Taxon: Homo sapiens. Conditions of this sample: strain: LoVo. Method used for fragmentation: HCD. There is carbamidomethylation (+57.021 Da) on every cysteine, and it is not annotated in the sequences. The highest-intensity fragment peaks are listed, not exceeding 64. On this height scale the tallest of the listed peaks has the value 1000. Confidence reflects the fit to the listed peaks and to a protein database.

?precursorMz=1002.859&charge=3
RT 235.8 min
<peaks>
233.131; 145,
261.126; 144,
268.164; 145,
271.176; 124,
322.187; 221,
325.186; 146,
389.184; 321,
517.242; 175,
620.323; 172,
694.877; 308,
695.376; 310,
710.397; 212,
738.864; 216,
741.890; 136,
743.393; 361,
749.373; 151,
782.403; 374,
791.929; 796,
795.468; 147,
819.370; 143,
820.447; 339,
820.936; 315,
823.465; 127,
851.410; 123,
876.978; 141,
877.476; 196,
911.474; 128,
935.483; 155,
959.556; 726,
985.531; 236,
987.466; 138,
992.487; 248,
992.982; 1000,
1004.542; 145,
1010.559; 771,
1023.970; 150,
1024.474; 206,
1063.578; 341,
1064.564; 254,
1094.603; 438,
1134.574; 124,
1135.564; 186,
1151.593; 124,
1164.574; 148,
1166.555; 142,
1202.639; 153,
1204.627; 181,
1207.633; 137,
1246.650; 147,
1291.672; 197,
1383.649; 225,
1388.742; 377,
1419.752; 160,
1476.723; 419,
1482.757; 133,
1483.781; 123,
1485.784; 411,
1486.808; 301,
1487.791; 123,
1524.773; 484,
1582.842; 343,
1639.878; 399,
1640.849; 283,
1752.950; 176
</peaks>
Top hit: M[+15.9949]LQQSTNPAPGILGPPPPSFHLGGPAVGPR
Assignment confidence: 90%
Molecular formula: C135H212N38O38S
Theoretical neutral mass: 3005.5545 Da
Share of listed intensity explained: 44%
Source protein: Matrin-3 (MATR3, P43243)
Location: 344-373
Species: Homo sapiens
Precursor neutral mass: 3005.555 Da
Peak identities:
<peaks>
233.131; 145 a2,
261.126; 144 b2,
268.164; 145 internal PGI,
271.176; 124 ?,
322.187; 221 ?,
325.186; 146 b3-CH4SO,
389.184; 321 b3,
517.242; 175 b4,
620.323; 172 ?,
694.877; 308 y14^2,
695.376; 310 y14^2 13C,
710.397; 212 y8,
738.864; 216 ?,
741.890; 136 ?,
743.393; 361 y15^2,
749.373; 151 ?,
782.403; 374 ?,
791.929; 796 y16^2,
795.468; 147 ?,
819.370; 143 b7,
820.447; 339 y17^2,
820.936; 315 ?,
823.465; 127 y9,
851.410; 123 ?,
876.978; 141 y18^2,
877.476; 196 y18^2 13C,
911.474; 128 ?,
935.483; 155 ?,
959.556; 726 ?,
985.531; 236 ?,
987.466; 138 b9,
992.487; 248 ?,
992.982; 1000 ?,
1004.542; 145 ?,
1010.559; 771 y21^2,
1023.970; 150 ?,
1024.474; 206 ?,
1063.578; 341 ?,
1064.564; 254 ?,
1094.603; 438 y23^2,
1134.574; 124 ?,
1135.564; 186 ?,
1151.593; 124 ?,
1164.574; 148 ?,
1166.555; 142 ?,
1202.639; 153 ?,
1204.627; 181 ?,
1207.633; 137 ?,
1246.650; 147 ?,
1291.672; 197 y13,
1383.649; 225 ?,
1388.742; 377 y14,
1419.752; 160 ?,
1476.723; 419 ?,
1482.757; 133 ?,
1483.781; 123 ?,
1485.784; 411 y15,
1486.808; 301 ?,
1487.791; 123 ?,
1524.773; 484 ?,
1582.842; 343 y16,
1639.878; 399 y17,
1640.849; 283 ?,
1752.950; 176 y18
</peaks>